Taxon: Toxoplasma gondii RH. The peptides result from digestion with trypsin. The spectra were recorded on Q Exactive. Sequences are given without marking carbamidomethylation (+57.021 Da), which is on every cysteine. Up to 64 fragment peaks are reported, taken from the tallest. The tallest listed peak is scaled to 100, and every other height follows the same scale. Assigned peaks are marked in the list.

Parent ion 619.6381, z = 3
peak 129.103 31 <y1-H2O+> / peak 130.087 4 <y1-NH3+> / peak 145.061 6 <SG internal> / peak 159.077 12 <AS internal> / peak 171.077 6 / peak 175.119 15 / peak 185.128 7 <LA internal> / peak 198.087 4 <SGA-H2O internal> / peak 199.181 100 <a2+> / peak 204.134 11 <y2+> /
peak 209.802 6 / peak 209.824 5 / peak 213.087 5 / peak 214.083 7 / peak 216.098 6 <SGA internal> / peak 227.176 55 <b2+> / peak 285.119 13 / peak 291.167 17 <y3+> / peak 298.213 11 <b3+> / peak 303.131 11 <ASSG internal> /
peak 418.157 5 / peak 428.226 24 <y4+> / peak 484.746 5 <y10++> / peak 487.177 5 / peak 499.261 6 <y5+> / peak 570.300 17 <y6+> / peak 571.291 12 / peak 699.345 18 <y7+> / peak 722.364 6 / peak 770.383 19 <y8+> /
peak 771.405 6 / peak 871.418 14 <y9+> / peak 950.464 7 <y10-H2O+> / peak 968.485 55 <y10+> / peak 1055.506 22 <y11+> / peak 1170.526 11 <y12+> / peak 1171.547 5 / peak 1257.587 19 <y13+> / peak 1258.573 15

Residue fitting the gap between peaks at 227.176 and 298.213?
A difference of 71.037 is observed; it matches alanine (A), residue mass 71.037.

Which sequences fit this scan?
ILASSGASDSPTAEAAHSGK (confident)

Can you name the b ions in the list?
b2 and b3.

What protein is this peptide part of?
TPR domain-containing protein (BN1205_079020, B6KAM8), residues 407 to 426.